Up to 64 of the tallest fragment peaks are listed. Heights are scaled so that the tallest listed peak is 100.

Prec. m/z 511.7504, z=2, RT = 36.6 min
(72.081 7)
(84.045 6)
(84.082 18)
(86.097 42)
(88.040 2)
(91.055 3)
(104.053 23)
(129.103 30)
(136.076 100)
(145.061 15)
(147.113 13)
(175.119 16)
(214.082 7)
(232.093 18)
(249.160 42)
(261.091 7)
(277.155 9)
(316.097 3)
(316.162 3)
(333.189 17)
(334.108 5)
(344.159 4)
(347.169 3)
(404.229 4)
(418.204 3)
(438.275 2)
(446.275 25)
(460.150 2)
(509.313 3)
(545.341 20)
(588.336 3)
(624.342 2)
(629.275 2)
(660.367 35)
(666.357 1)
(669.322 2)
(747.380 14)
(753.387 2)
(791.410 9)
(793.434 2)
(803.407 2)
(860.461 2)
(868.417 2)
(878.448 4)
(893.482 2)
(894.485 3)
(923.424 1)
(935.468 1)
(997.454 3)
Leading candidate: SGSMDVISAR (99%)
PTMs: none
Formula: C40H71N13O16S
Calculated monoisotopic mass: 1021.4862 Da
Taxon: Mus musculus
Residues the ladder does not order: S8-A9
Assignments:
72.08  immonium V
86.10  immonium L/I
88.04  immonium D
104.05  immonium M
145.06  b2
175.12  y1
214.08  b3-H2O
232.09  b3
316.10  int(SMD-H2O)
316.16  y3-NH3
333.19  y3
334.11  int(SMD)
446.28  y4
460.15  b5-H2O
545.34  y5
660.37  y6
791.41  y7
878.45  y8
935.47  y9

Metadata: The sample is from Mus musculus. Experimental condition: material: nuclear extract; extract: GFP-trap immunoprecipitate. Digestion of the proteins employed trypsin. Setup: Q Exactive HF-X, HCD.